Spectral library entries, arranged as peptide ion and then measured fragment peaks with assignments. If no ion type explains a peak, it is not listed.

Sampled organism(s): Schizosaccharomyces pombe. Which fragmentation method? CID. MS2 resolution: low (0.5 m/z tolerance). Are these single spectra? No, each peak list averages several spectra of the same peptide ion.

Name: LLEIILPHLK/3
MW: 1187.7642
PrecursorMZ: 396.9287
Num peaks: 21
199.20 274 a2 or y3^2
227.20 248 b2
304.20 64 y5^2
321.90 84 y8^3
338.20 57 b3-H2O
356.30 48 b3
361.00 105 y6^2
379.20 301 y3-H2O
417.50 101 y7^2
469.30 67 b4
473.00 999 y8-H2O^2
482.00 695 y8^2
494.30 465 y4
495.40 80 y4 M+1
538.60 196 y9^2
582.40 130 b5
583.40 26 b5 M+1
607.40 116 y5
608.50 25 y5 M+1
720.50 87 y6
721.60 38 y6 M+1
Certainty: 0.99